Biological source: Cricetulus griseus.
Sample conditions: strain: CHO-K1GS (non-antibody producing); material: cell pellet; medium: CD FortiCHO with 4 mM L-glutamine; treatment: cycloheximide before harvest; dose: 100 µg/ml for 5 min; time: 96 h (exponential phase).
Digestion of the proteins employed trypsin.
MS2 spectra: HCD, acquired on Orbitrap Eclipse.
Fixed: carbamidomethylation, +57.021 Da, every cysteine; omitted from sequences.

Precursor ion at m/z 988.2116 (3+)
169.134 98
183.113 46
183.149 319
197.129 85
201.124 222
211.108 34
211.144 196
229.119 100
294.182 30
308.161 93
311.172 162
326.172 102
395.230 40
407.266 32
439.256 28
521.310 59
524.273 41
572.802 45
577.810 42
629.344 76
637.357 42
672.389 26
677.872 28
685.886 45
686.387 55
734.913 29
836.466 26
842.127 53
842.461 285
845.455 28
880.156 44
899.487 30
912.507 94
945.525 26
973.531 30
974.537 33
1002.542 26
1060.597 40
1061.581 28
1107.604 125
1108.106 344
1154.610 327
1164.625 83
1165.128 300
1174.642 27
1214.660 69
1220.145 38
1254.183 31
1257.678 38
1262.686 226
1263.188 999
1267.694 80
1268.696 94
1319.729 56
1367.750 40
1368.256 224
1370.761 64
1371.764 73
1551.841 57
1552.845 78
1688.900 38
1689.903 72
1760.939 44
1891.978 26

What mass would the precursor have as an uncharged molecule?
2961.613 Da = 3 × (m/z − 1.00728).

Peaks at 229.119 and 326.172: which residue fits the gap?
Spacing 97.053 -> proline (P), residue mass 97.053.

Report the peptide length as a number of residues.
Residue count: 27.

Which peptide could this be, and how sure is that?
EVPLPVNPILMAHGNILPSAYVLETFK
ID confidence: 99%
Runners-up: n/a

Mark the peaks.
294.182 -> y2, 395.230 -> y3, 524.273 -> y4, 637.357 -> y5, 899.487 -> y7, 1154.610 -> y10, 577.810 -> y10^2, 1267.694 -> y11, 1551.841 -> y14, 1688.900 -> y15, 1002.542 -> y18^2, 1107.604 -> y20^2, 1164.625 -> y21^2, 1262.686 -> y23^2, 1367.750 -> y25^2, 229.119 -> b2, 326.172 -> b3, 439.256 -> b4, 1254.183 -> y23-17^2, 211.108 -> b2-18, 308.161 -> b3-18, 201.124 -> a2, 311.172 -> internal PVN, 407.266 -> internal VPLP, 521.310 -> internal PLPVN, 1268.696 -> y11+i, 1552.845 -> y14+i, 1689.903 -> y15+i

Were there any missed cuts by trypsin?
It has none.

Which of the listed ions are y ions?
y2, y3, y4, y5, y7, y10, y11, y14, y15, y18, y20, y21, y23 and y25.

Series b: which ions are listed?
b2, b3 and b4.

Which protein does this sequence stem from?
WD repeat-containing protein 3 (Wdr3, A0A061IKB4), residues 785 to 811.